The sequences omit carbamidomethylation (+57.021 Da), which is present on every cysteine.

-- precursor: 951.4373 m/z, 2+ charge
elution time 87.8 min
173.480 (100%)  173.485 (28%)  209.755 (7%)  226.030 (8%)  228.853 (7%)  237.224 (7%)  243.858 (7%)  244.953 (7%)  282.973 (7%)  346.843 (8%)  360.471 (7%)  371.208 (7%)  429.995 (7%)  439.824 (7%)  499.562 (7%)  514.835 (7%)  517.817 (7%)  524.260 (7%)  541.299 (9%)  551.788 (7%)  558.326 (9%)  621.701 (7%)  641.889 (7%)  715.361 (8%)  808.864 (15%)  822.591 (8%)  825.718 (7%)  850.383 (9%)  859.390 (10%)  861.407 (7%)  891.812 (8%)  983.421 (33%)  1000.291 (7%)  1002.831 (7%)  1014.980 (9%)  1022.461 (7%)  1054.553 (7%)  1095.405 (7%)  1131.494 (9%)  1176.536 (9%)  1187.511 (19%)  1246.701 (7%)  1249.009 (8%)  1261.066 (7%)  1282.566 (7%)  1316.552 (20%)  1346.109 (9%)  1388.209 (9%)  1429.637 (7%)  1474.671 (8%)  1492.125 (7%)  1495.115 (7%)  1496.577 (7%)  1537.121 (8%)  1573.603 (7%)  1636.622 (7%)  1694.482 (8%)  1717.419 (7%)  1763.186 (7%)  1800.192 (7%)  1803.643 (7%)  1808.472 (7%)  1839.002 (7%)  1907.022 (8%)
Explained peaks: 983.421 y8 | 1187.511 y10 | 1316.552 y11 | 1429.637 y12 | 715.361 b7 | 1176.536 b11
Proposed peptide: SGITNIEGFPCADYTTR (90%)
Elemental formula: C81H124N22O29S | Monoisotopic mass: 1900.8625 Da | Error: -1.3 ppm | Matched intensity: 15% | Bond coverage: 5 of 16 | Protein: 3-oxoacyl-[acyl-carrier-protein] synthase (CHLRE_07g335300v5, A8JCK1) | Position in protein: 74-90 | Organism: Chlamydomonas reinhardtii | Neutral mass: 1900.860 Da

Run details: The sample was obtained from Chlamydomonas reinhardtii. Experimental condition: material: soluble secretome of mating gametes; extract: SDS-PAGE gel slice, tryptic digest. The digestion used trypsin. The fragmentation method was HCD, and the measurements were made on Orbitrap Fusion.